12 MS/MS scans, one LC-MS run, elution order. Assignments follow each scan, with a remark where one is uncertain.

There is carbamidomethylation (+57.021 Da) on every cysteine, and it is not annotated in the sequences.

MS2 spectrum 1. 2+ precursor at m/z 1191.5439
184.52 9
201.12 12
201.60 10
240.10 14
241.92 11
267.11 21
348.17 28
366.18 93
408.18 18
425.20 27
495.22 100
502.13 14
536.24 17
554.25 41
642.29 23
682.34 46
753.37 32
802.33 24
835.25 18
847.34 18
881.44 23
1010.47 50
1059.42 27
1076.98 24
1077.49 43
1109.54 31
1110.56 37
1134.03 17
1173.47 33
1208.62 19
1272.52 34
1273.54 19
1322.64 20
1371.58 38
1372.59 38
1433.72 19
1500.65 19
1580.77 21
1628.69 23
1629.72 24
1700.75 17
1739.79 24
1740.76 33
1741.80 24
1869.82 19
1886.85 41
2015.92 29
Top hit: DIHEFCEQNVVEQAKEYDK picked at isotope +1
P(correct): 99%
Chemical formula: C102H153N27O37S | Cleavages seen: 14 of 18 | Residues the ladder does not order: D1-I2, E7-Q8, Y17-K19
Assigned peaks: 425.20 is y3 | 554.25 is y4 | 682.34 is y5 | 753.37 is y6 | 881.44 is y7 | 1010.47 is y8 | 1109.54 is y9 | 1208.62 is y10 | 1322.64 is y11 | 1739.79 is y14 | 1886.85 is y15 | 2015.92 is y16 | 1076.98 is y17²⁺ | 366.18 is b3 | 495.22 is b4 | 642.29 is b5 | 802.33 is b6 | 1059.42 is b8 | 1173.47 is b9 | 1272.52 is b10 | 1371.58 is b11 | 1500.65 is b12 | 1628.69 is b13 | 408.18 is y3-NH3 | 536.24 is y4-H2O | 1433.72 is y12-NH3 | 1869.82 is y15-NH3 | 348.17 is b3-H2O | 201.12 is a2 | 267.11 is internal HE | 1077.49 is y17²⁺ M+1 | 1110.56 is y9 M+1 | 1372.59 is b11 M+1

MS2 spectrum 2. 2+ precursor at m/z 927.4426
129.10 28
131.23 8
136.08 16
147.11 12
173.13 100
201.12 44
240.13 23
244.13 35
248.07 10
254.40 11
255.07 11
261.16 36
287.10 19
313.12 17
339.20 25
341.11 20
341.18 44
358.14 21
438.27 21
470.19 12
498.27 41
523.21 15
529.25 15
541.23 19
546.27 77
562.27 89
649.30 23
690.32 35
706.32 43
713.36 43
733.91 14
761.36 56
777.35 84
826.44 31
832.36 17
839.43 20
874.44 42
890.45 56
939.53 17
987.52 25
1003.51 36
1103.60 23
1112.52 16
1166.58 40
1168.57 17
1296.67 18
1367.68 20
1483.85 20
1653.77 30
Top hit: TVGNDAEYLIAGSP(ox)GMNK picked at isotope +1
P(correct): 85%
Not ruled out: TVGNDAEYLIAGSPGM(ox)NK picked at isotope +1 (15%)
These differ only in where the modification sits.
Chemical formula: C78H125N21O29S | Cleavages seen: 9 of 17 | Residues the ladder does not order: T1-V2, G3-E7, Y8-L9, P14-M16
Assigned peaks for the leading candidate: 147.11 is y1 | 261.16 is y2 | 562.27 is y5 | 649.30 is y6 | 706.32 is y7 | 777.35 is y8 | 890.45 is y9 | 1166.58 is y11 | 201.12 is b2 | 129.10 is y1-H2O | 244.13 is y2-NH3 | 240.13 is b3-H2O | 470.19 is b5-NH3 | 173.13 is a2 | 287.10 is internal GND | 358.14 is internal GNDA | 136.08 is imm(Y)

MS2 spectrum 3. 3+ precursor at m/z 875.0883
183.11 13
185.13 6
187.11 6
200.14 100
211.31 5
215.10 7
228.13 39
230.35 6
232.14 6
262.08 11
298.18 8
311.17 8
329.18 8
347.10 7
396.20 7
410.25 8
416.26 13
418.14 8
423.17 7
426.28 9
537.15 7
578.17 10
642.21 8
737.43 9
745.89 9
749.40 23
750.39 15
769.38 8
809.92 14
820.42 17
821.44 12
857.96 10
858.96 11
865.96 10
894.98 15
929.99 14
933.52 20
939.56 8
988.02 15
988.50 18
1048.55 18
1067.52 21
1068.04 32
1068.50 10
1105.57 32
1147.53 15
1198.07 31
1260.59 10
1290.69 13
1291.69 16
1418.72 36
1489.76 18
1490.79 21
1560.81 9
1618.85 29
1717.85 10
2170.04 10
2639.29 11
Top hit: NITCCDAAVQAGAGKGDLAGFELAGR picked at isotope +1
P(correct): 99%
Chemical formula: C108H176N34O38S2 | Cleavages seen: 15 of 25 | Residues the ladder does not order: N1-I2, C5-D6, V9-Q10, G12-A13, G14-K15, G20-E22, L23-A24, G25-R26
Assigned peaks: 232.14 is y2 | 416.26 is y4 | 749.40 is y7 | 820.42 is y8 | 933.52 is y9 | 1048.55 is y10 | 1105.57 is y11 | 1290.69 is y13 | 1418.72 is y15 | 1489.76 is y16 | 858.96 is y18²⁺ | 929.99 is y20²⁺ | 1067.52 is y22²⁺ | 1147.53 is y23²⁺ | 1198.07 is y24²⁺ | 228.13 is b2 | 329.18 is b3 | 311.17 is b3-H2O | 200.14 is a2 | 185.13 is internal LA | 262.08 is internal TC | 347.10 is internal CDA | 537.15 is internal TCCD | 1291.69 is y13 M+1

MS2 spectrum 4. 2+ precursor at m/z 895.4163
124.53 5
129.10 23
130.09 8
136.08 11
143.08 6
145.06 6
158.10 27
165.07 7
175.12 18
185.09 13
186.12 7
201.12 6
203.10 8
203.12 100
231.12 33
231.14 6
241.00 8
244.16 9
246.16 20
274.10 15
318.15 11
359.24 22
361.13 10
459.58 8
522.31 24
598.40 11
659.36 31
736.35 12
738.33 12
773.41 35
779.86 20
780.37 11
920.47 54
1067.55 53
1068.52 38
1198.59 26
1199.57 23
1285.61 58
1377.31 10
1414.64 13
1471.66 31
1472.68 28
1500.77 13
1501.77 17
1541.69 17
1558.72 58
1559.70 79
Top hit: MVSGESMFFNHYIAR picked at isotope +1
P(correct): 99%
Chemical formula: C80H117N21O22S2 | Cleavages seen: 13 of 14 | Residues the ladder does not order: M1-V2
Assigned peaks: 175.12 is y1 | 246.16 is y2 | 359.24 is y3 | 522.31 is y4 | 659.36 is y5 | 773.41 is y6 | 920.47 is y7 | 1067.55 is y8 | 1198.59 is y9 | 1285.61 is y10 | 1414.64 is y11 | 1471.66 is y12 | 736.35 is y12²⁺ | 1558.72 is y13 | 779.86 is y13²⁺ | 231.12 is b2 | 318.15 is b3 | 1541.69 is y13-NH3 | 203.12 is a2 | 145.06 is internal SG | 274.10 is internal SGE | 361.13 is internal SGES | 136.08 is imm(Y)

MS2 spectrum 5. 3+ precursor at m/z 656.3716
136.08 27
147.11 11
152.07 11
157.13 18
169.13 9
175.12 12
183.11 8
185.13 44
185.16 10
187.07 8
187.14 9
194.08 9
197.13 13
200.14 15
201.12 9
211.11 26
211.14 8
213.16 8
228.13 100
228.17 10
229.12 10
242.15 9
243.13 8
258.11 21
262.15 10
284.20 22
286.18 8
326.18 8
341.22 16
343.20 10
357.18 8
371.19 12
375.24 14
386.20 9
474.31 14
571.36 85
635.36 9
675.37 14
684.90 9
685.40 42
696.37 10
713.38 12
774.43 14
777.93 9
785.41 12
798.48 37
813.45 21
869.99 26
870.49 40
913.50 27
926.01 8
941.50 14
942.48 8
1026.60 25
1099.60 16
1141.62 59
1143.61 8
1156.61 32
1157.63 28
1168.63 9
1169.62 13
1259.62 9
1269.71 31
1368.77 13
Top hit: VQIAGEVKDLDINPVISR picked at isotope +1
P(correct): 99%
Chemical formula: C86H148N24O28 | Cleavages seen: 15 of 17 | Residues the ladder does not order: V1-Q2, G5-E6
Assigned peaks: 175.12 is y1 | 262.15 is y2 | 375.24 is y3 | 474.31 is y4 | 571.36 is y5 | 286.18 is y5²⁺ | 685.40 is y6 | 343.20 is y6²⁺ | 798.48 is y7 | 913.50 is y8 | 1026.60 is y9 | 1141.62 is y10 | 1269.71 is y11 | 635.36 is y11²⁺ | 1368.77 is y12 | 684.90 is y12²⁺ | 777.93 is y14²⁺ | 813.45 is y15²⁺ | 869.99 is y16²⁺ | 228.13 is b2 | 341.22 is b3 | 1168.63 is b11 | 211.11 is b2-NH3 | 200.14 is a2 | 157.13 is internal IA-CO | 169.13 is internal PV-CO | 183.11 is internal IS-H2O | 185.13 is internal IA | 185.16 is internal VI-CO | 187.07 is internal GE | 197.13 is internal PV | 201.12 is internal IS | 213.16 is internal VI | 228.17 is internal VK | 229.12 is internal EV | 242.15 is internal QI | 258.11 is internal AGE | 357.18 is internal AGEV | 371.19 is internal IAGE | 870.49 is y16²⁺ M+1

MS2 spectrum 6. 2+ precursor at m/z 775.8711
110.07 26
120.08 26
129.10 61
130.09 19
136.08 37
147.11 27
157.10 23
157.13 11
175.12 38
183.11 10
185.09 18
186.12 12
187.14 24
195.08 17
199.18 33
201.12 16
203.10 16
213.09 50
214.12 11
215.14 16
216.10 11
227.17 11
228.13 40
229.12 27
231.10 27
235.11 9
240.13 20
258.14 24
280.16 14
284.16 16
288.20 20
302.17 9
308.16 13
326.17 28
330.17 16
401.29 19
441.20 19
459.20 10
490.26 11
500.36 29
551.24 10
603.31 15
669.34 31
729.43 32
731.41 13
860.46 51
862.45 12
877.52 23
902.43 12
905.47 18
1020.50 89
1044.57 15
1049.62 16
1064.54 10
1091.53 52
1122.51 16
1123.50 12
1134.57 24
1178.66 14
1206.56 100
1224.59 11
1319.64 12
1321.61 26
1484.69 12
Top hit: ETIDACMNDVLLR picked at isotope +1
P(correct): 99%
Chemical formula: C63H108N18O23S2 | Cleavages seen: 10 of 12 | Residues the ladder does not order: E1-T2, N8-D9
Assigned peaks: 175.12 is y1 | 288.20 is y2 | 401.29 is y3 | 500.36 is y4 | 729.43 is y6 | 860.46 is y7 | 1020.50 is y8 | 1091.53 is y9 | 1206.56 is y10 | 1319.64 is y11 | 231.10 is b2 | 459.20 is b4 | 213.09 is b2-H2O | 326.17 is b3-H2O | 441.20 is b4-H2O | 203.10 is a2 | 330.17 is internal TID

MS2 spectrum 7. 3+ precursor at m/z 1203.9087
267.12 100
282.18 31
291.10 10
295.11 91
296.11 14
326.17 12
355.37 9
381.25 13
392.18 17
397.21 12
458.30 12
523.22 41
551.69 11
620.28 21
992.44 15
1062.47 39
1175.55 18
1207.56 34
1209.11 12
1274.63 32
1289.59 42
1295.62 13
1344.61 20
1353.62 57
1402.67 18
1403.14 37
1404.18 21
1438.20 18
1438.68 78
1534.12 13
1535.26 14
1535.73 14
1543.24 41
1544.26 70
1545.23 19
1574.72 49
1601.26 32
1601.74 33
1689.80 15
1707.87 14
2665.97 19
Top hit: MYIDPIAVQYPENLRDDHYVIATYYCATGR picked at isotope +2
P(correct): 50%
Not ruled out: MYIDPIAVQYPEN(deam)LRDDHYVIATYYCATGR picked at isotope +1 (30%); MYIDPIAVQ(deam)YPENLRDDHYVIATYYCATGR picked at isotope +1 (10%)
The 1 Da shift has two readings: isotope or deamidation.
Assigned peaks for the leading candidate: 1062.47 is y9 | 1175.55 is y10 | 1274.63 is y11 | 1207.56 is y20²⁺ | 1402.67 is y23²⁺ | 1543.24 is y26²⁺ | 295.11 is b2 | 523.22 is b4 | 620.28 is b5 | 1344.61 is y22-NH3²⁺ | 267.12 is a2 | 282.18 is internal PIA | 326.17 is internal IDP | 381.25 is internal PIAV | 392.18 is internal YID | 397.21 is internal DPIA

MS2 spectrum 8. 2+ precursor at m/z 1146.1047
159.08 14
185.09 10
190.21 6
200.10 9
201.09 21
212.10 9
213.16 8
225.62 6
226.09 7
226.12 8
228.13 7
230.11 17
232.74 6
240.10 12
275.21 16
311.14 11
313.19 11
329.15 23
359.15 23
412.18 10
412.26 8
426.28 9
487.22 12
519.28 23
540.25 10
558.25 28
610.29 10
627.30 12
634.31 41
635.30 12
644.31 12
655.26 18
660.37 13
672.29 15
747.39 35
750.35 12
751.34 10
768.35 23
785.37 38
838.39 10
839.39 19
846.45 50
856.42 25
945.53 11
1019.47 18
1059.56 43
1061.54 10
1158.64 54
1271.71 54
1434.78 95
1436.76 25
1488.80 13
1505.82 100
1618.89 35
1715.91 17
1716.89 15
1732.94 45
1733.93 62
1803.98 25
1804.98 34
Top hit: SAAEQANLAYIVNVVIDEDKK picked at isotope +1
P(correct): 99%
Chemical formula: C100H164N26O35 | Cleavages seen: 17 of 20 | Residues the ladder does not order: S1-A2, E18-D19
Assigned peaks: 275.21 is y2 | 519.28 is y4 | 634.31 is y5 | 747.39 is y6 | 846.45 is y7 | 945.53 is y8 | 1059.56 is y9 | 1158.64 is y10 | 1271.71 is y11 | 1434.78 is y12 | 1505.82 is y13 | 1618.89 is y14 | 1732.94 is y15 | 1803.98 is y16 | 159.08 is b2 | 230.11 is b3 | 359.15 is b4 | 487.22 is b5 | 558.25 is b6 | 672.29 is b7 | 785.37 is b8 | 856.42 is b9 | 1019.47 is b10 | 1488.80 is y13-NH3 | 1715.91 is y15-NH3 | 212.10 is b3-H2O | 540.25 is b6-H2O | 655.26 is b7-NH3 | 768.35 is b8-NH3 | 838.39 is b9-H2O | 839.39 is b9-NH3 | 200.10 is internal QA | 201.09 is internal AE | 213.16 is internal IV | 228.13 is internal NL | 311.14 is internal AEQ-H2O | 313.19 is internal VNV | 329.15 is internal AEQ | 412.26 is internal VNVV | 1733.93 is y15 M+1 | 1804.98 is y16 M+1

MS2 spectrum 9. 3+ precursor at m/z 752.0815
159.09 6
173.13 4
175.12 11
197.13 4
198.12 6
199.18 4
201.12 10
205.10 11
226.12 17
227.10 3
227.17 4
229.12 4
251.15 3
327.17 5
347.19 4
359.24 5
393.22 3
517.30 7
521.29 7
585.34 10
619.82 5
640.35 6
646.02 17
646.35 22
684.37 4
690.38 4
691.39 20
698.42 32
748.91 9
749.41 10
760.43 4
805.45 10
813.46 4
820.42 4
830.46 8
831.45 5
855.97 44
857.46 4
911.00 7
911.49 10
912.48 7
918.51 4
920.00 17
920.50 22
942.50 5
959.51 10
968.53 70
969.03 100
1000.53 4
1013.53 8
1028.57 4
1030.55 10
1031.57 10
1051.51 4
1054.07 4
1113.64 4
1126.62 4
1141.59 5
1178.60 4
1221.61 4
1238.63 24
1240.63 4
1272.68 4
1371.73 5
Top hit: FGIPQTLDALRVEDIPELAR picked at isotope +1
P(correct): 99%
Chemical formula: C101H165N27O31 | Cleavages seen: 14 of 19 | Residues the ladder does not order: F1-G2, A9-R11, P16-E17, L18-A19
Assigned peaks: 175.12 is y1 | 359.24 is y3 | 585.34 is y5 | 698.42 is y6 | 813.46 is y7 | 942.50 is y8 | 521.29 is y9²⁺ | 691.39 is y12²⁺ | 748.91 is y13²⁺ | 805.45 is y14²⁺ | 855.97 is y15²⁺ | 920.00 is y16²⁺ | 968.53 is y17²⁺ | 646.02 is y17³⁺ | 205.10 is b2 | 911.00 is y16-H2O²⁺ | 911.49 is y16-NH3²⁺ | 959.51 is y17-H2O²⁺ | 198.12 is internal PQ-CO | 201.12 is internal LD-CO | 226.12 is internal PQ | 227.10 is internal PE | 229.12 is internal LD | 327.17 is internal PQT | 749.41 is y13²⁺ M+1 | 920.50 is y16²⁺ M+1 | 969.03 is y17²⁺ M+1

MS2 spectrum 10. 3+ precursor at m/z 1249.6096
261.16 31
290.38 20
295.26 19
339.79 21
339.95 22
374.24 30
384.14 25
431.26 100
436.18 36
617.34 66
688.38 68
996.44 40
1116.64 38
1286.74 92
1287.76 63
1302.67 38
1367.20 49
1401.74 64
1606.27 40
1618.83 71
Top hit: NTYGTGCFLLM(ox)NTGEEPVKSEN(deam)GLLTTIAWGLGGK picked at isotope +1
P(correct): 55%
Not ruled out: something else (45%)
Assigned peaks: 261.16 is y3 | 374.24 is y4 | 431.26 is y5 | 617.34 is y6 | 688.38 is y7 | 1116.64 is y11 | 1286.74 is y13 | 436.18 is b4 | 996.44 is b9-H2O

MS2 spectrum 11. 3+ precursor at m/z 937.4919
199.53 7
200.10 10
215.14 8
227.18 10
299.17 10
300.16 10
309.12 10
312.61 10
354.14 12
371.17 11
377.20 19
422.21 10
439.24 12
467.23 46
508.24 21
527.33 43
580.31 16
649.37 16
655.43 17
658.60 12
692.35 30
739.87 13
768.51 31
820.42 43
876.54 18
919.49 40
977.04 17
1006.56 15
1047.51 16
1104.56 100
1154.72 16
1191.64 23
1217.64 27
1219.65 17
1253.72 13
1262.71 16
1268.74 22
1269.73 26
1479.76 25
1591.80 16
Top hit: EILGVHIIGEEACGLLGQVQALMAMR picked at isotope +2
P(correct): 90%
Chemical formula: C121H206N34O36S3 | Cleavages seen: 9 of 25 | Residues the ladder does not order: E1-H6, I7-G14, G17-Q18, A21-L22, A24-R26
Assigned peaks: 377.20 is y3 | 508.24 is y4 | 692.35 is y6 | 820.42 is y7 | 919.49 is y8 | 1104.56 is y10 | 1217.64 is y11 | 649.37 is b6 | 739.87 is b14²⁺ | 1591.80 is b15 | 215.14 is a2 | 200.10 is internal QA | 227.18 is internal IL | 299.17 is internal LGQ | 300.16 is internal IGE

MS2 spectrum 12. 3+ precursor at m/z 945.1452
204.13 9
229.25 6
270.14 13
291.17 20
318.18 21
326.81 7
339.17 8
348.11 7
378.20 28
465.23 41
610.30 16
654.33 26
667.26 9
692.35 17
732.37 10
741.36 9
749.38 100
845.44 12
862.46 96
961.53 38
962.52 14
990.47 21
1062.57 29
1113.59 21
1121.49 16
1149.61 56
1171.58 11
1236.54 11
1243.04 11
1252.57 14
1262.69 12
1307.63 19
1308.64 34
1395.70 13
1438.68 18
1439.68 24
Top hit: VAFPATNFGPSFAMMLSTVIGNISSSGK picked at isotope +2
P(correct): 99%
Chemical formula: C127H199N31O38S2 | Cleavages seen: 14 of 27 | Residues the ladder does not order: V1-F3, P4-A13, N22-I23, G27-K28
Assigned peaks: 204.13 is y2 | 291.17 is y3 | 378.20 is y4 | 465.23 is y5 | 692.35 is y7 | 749.38 is y8 | 862.46 is y9 | 961.53 is y10 | 1062.57 is y11 | 1149.61 is y12 | 1262.69 is y13 | 318.18 is b3 | 1307.63 is b13 | 1438.68 is b14 | 845.44 is y9-NH3 | 270.14 is internal PAT | 1308.64 is b13 M+1 | 1439.68 is b14 M+1

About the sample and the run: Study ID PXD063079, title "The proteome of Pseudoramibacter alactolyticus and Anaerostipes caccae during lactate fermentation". The study covers Anaerostipes caccae and Pseudoramibacter alactolyticus. The sample: material: cells; time: mid-exponential phase. Protease used: trypsin. Spectra from Q Exactive, fragmentation method HCD.